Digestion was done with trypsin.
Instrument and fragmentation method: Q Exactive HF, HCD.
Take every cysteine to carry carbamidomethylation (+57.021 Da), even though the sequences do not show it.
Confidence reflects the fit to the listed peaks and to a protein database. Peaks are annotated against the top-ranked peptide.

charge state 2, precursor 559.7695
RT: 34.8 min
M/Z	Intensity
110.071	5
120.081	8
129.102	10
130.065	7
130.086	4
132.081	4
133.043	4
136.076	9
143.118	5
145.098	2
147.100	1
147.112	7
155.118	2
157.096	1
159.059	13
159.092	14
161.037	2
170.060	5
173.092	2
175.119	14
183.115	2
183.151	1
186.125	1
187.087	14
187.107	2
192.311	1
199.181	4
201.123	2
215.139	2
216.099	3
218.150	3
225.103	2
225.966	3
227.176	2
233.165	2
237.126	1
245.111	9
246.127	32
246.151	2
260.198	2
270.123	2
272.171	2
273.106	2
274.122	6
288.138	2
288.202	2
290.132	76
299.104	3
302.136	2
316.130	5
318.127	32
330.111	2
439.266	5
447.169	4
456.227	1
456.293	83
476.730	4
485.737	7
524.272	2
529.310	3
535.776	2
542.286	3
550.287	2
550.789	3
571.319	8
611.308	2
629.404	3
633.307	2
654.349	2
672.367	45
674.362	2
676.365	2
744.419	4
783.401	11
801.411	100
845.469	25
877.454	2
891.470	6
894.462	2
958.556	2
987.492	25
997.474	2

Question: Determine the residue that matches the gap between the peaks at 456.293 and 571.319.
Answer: The match is aspartate (D): gap 115.026, residue mass 115.027.

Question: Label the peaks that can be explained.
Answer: 175.119 y1 +R; 456.293 y4 +PLA; 571.319 y5 +D; 672.367 y6 +T; 801.411 y7 +E; 987.492 y8 +W; 318.127 b2 +MW; 447.169 b3 +E; 439.266 y4-17; 783.401 y7-18; 485.737 y8-17^2+; 290.132 a2; 316.130 int(WE); 159.092 W immonium

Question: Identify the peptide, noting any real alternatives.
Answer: MWETDPLAR
Confidence in the match: 99%

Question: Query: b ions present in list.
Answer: b2 and b3.

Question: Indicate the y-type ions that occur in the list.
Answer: y1, y4, y5, y6, y7 and y8.

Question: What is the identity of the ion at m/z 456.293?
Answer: m/z 456.293: y4, the last 4 residues (PLAR), charge 1+.